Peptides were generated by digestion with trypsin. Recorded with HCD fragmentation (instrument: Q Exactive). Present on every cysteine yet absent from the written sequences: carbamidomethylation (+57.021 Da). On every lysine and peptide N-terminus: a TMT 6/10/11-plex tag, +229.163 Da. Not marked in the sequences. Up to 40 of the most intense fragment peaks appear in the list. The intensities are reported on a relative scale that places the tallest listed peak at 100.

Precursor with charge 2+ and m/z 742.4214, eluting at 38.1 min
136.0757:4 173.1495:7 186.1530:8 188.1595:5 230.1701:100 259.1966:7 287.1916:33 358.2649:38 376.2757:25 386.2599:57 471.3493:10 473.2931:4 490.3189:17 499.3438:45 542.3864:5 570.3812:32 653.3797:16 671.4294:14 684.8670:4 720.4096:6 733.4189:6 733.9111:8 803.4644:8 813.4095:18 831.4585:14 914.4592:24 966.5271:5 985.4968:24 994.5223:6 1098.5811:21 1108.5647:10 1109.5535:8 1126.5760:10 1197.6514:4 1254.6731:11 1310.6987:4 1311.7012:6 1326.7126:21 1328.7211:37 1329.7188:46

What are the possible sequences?
GVLATCYNK (confident, 99%)

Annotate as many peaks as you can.
immonium Y at 136.0757, tag ion at 230.1701, a1 at 259.1966, b1 at 287.1916, a2 at 358.2649, y1 at 376.2757, b2 at 386.2599, a3 at 471.3493, y2-NH3 at 473.2931, y2 at 490.3189, b3 at 499.3438, a4 at 542.3864, b4 at 570.3812, y3 at 653.3797, b5 at 671.4294, precursor-H2O++ at 733.4189, precursor-NH3++ at 733.9111, a6 at 803.4644, y4 at 813.4095, b6 at 831.4585, y5 at 914.4592, a7 at 966.5271, y6 at 985.4968, b7 at 994.5223, y7 at 1098.5811, b8 at 1108.5647, y8 at 1197.6514